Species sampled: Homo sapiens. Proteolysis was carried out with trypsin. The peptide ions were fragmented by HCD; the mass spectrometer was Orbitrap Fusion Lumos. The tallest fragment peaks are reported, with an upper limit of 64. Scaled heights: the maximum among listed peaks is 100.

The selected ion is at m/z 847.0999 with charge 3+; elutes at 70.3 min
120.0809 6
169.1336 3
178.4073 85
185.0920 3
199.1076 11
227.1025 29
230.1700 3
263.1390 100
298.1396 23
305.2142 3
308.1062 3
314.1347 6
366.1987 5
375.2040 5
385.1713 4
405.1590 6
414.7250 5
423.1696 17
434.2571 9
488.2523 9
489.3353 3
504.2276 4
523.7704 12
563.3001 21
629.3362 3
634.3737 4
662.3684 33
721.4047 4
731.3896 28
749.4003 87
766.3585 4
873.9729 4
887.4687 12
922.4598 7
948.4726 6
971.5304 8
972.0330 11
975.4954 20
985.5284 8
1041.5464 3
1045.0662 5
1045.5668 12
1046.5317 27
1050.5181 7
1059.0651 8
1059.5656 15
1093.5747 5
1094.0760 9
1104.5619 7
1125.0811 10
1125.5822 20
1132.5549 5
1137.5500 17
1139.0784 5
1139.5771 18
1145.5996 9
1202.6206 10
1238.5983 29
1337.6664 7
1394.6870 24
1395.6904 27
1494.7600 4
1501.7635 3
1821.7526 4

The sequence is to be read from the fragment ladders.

Precursor: m/z 847.0999; charge: 3+; neutral mass: 2538.278 Da.

y ladder, read from the C-terminal end, beginning with water plus a proton (19.018):
y2 263.1390: +244.1212 = perhaps F + P, or L/I + M (order unknown)
y3 423.1696: +160.0306 = C(+57.02)
y ion 766.3585: +343.1889 = a stretch of undetermined residues
y ion 922.4598: +156.1013 = R
y ion 1050.5181: +128.0583 = Q
y ion 1137.5500: +87.0319 = S
y ion 1238.5983: +101.0483 = T
y ion 1337.6664: +99.0681 = V
y ion 1394.6870: +57.0206 = G
From the final y ion to the full peptide (MH+): 1144.60 = a stretch of undetermined residues

Series: b; read from: N-terminus; start: a proton (1.007):
b1 434.2571: +433.2498 = E with the terminal +304.21
b2 563.3001: +129.0430 = E
b3 662.3684: +99.0683 = V
b4 749.4003: +87.0319 = S
b6 975.4954: +226.0951 = perhaps E + P (order unknown)
b7 1046.5317: +71.0363 = A
b8 1145.5996: +99.0679 = V
b9 1202.6206: +57.0210 = G

These singly charged ions give only part of the sequence: [TMTpro]-EEVS(226.0951 Da)AVGVTSQR(343.1889 Da)C[Carbamidomethyl](244.1212 Da).

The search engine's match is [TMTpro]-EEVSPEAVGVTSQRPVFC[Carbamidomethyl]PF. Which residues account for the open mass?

PE accounts for the 226.0951 gap (calc. 226.095).
PVF accounts for the 343.1889 gap (calc. 343.190).
PF accounts for the 244.1212 gap (calc. 244.121).
The whole peptide comes to 2538.275 Da, against 2538.278 measured.

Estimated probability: 99%
Marked peaks:
120.0809,immonium F
185.0920,SP internal
199.1076,PE-CO internal
227.1025,PE internal
263.1390,y2
298.1396,PEA internal
305.2142,intact tag
308.1062,FC[Carbamidomethyl] internal
314.1347,SPE internal
385.1713,SPEA internal
405.1590,y3-H2O
423.1696,y3
434.2571,b1
504.2276,PVFC[Carbamidomethyl] internal
563.3001,b2
634.3737,a3
662.3684,b3
721.4047,a4
731.3896,b4-H2O
749.4003,b4
766.3585,y6
887.4687,b14^2+
922.4598,y7
975.4954,b6
985.5284,b16^2+
1046.5317,b7
1050.5181,y8
1059.0651,b17^2+
1059.5656,b17^2+ M+1
1137.5500,y9
1139.0784,b18^2+
1145.5996,b8
1202.6206,b9
1238.5983,y10
1337.6664,y11
1394.6870,y12
1395.6904,y12 M+1